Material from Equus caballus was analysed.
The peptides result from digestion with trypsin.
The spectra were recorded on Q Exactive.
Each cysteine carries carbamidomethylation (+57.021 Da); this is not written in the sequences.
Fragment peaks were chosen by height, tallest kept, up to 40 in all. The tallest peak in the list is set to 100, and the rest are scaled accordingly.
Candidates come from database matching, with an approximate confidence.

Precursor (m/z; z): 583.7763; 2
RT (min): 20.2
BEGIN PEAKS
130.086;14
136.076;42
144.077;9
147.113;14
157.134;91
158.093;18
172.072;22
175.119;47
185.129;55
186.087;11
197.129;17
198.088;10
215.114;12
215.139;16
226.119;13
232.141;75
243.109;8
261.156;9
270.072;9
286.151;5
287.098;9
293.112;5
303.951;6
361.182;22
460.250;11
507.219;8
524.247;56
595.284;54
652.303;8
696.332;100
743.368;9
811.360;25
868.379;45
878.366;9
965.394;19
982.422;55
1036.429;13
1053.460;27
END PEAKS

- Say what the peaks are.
  175.12 -> y1 | 232.14 -> y2 | 361.18 -> y3 | 524.25 -> y4 | 595.28 -> y5 | 696.33 -> y6 | 811.36 -> y7 | 868.38 -> y8 | 982.42 -> y9 | 1053.46 -> y10 | 185.13 -> b2 | 158.09 -> y1-NH3 | 215.11 -> y2-NH3 | 507.22 -> y4-NH3 | 965.39 -> y9-NH3 | 1036.43 -> y10-NH3 | 157.13 -> a2 | 144.08 -> int. NG-CO | 172.07 -> int. NG | 186.09 -> int. AN | 243.11 -> int. ANG | 287.10 -> int. NGD | 293.11 -> int. YE | 136.08 -> Y immonium

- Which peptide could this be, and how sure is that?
    LANGDTAYEGR - 99%

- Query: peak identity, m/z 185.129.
  The ion at m/z 185.129 is b2, corresponding to the first 2 residues (LA), charge 1+.

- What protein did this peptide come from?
  Galectin-3-binding protein (LGALS3BP, A0A3Q2I8H8), residues 26 to 36.

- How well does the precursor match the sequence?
  We calculate m/z 583.7755, so the error is +1.4 ppm.

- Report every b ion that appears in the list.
  b2.